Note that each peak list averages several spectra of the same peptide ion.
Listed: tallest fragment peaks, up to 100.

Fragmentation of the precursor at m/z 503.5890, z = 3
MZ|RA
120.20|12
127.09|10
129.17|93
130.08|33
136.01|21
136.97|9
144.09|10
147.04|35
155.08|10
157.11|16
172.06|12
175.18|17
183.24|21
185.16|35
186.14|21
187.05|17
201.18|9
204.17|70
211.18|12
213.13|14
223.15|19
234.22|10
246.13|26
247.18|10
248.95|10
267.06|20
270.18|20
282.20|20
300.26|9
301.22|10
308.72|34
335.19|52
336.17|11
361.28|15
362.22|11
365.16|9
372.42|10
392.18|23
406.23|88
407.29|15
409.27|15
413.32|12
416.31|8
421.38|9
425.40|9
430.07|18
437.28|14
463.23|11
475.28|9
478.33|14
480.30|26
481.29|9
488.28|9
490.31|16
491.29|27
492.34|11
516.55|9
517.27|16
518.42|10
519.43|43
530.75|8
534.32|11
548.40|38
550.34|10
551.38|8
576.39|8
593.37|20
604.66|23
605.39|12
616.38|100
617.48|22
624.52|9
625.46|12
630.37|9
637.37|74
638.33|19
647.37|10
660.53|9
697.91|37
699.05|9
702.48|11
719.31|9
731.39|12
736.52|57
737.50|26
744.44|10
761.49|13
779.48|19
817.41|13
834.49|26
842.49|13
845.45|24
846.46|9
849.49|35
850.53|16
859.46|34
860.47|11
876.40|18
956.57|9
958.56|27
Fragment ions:
147.04	y1 +K
204.17	y2 +G
335.19	y3 +M
406.23	y4 +A
519.43	y5 +L
616.38	y6 +P
308.72	y6²⁺
731.39	y7 +D
845.45	y8 +N
958.56	y9 +L
548.40	y10²⁺ +H
697.91	y13²⁺ +GEI
172.06	b2 +NG
301.22	b3 +E
129.17	y1-H2O
155.08	b2-NH3
647.37	b6-NH3
144.09	a2
407.29	y4 isotope
617.48	y6 isotope
846.46	y8 isotope
Possible peptides:
1. NGEIHLNDPLAMGK: 0.99
Calculated mass: 1507.7453 Da
Intensity explained: 37%
Cleavages seen: 13 of 13
Residues the ladder does not order: none

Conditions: The sample was sourced from Zea mays. The data were collected using HCD fragmentation. MS2 resolution: low (0.5 m/z tolerance).